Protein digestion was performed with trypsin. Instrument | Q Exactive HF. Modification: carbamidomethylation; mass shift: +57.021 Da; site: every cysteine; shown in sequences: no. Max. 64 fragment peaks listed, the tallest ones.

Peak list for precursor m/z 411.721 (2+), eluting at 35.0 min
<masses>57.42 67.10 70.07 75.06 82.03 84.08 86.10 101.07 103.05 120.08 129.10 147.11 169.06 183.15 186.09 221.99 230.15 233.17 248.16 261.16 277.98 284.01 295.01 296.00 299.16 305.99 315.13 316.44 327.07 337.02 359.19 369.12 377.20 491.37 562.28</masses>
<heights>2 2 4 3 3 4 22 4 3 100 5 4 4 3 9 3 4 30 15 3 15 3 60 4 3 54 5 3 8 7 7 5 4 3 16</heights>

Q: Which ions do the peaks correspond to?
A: y1 (147.11), y2 (248.16), y3 (377.20), y5 (562.28), y1-H2O (129.10), y2-H2O (230.15), y3-H2O (359.19), a2 (233.17), int GQ (186.09), int GQE (315.13), K-NH3 immonium (84.08), L/I immonium (86.10), Q immonium (101.07), F immonium (120.08)

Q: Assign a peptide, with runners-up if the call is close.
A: FLGQETK (confidence 95%)

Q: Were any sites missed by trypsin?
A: Zero.

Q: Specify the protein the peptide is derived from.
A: Glycine--tRNA ligase beta subunit (glyS, Q97PW6, Streptococcus pneumoniae), residues 189 to 195.

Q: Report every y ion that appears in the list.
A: y1, y2, y3 and y5.